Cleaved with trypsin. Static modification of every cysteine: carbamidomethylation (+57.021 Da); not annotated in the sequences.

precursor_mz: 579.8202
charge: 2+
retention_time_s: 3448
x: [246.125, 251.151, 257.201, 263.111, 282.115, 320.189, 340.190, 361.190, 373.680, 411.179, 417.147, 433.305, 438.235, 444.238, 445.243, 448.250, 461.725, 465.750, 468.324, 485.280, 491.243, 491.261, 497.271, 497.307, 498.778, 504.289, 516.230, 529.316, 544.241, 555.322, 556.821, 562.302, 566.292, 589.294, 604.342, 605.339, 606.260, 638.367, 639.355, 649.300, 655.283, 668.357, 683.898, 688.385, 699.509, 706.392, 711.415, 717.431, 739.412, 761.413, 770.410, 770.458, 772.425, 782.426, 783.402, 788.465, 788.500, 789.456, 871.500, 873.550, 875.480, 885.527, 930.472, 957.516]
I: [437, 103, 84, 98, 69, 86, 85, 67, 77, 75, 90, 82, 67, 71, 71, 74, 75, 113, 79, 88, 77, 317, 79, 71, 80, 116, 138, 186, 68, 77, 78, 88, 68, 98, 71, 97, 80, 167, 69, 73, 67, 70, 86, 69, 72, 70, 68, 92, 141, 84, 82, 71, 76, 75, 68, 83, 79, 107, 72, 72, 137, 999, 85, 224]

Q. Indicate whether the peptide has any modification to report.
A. No.

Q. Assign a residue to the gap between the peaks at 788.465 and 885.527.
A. The spacing of 97.062 matches proline (P), whose residue mass is 97.053.

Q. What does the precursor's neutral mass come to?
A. Subtract 1.00728 from the m/z and multiply the result by 2: 1157.626 Da.

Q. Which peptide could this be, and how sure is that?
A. CIPALLGWTK
Reliability: high

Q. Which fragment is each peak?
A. {"491.26": "y4", "604.34": "y5", "717.43": "y6", "788.47": "y7", "885.53": "y8", "770.46": "y7-H2O", "246.13": "a2", "638.37": "internal-PALLGW"}

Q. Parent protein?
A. E3 ubiquitin-protein ligase listerin (LTN1, O94822), residues 1146 to 1155.

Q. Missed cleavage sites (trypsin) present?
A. No missed sites.

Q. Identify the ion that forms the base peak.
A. m/z 885.527 is due to y8, that is, the last 8 residues (PALLGWTK), charge 1+.

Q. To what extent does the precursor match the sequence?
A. Using the theoretical m/z of 579.8206, one obtains an error of -0.7 ppm.